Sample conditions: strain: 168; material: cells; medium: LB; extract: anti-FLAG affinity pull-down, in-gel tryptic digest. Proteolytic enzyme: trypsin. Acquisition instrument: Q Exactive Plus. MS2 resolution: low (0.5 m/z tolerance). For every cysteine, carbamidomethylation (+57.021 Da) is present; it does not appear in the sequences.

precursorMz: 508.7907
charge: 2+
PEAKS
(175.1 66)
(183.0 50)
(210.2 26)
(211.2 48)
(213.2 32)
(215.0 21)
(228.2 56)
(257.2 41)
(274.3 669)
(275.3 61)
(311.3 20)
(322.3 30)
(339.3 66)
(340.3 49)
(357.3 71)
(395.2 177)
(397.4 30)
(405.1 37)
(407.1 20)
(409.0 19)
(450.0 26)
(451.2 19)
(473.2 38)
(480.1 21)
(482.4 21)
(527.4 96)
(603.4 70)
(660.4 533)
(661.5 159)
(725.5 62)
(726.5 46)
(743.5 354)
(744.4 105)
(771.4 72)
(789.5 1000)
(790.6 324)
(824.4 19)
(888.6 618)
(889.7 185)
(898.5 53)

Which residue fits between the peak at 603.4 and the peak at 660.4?
Subtraction gives 57.0, which matches the residue mass of glycine (G) (57.0).

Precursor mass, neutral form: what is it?
1015.567 Da, i.e. (m/z − 1.00728) × 2.

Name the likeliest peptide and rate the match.
KVEGISEVR - 99%

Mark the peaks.
y7	789.5
y2	274.3
y8	888.6
y6	660.4
b7	743.5
y7+i	790.6
y8+i	889.7
y7(2+)	395.2
y6+i	661.5
b7+i	744.4
b5	527.4
y7-H2O	771.4
b3	357.3
y5	603.4
b3-H2O	339.3
y1	175.1
b7-H2O	725.5
b2	228.2
b2-NH3	211.2
y2-NH3	257.2
b4-NH3	397.4
b2-H2O	210.2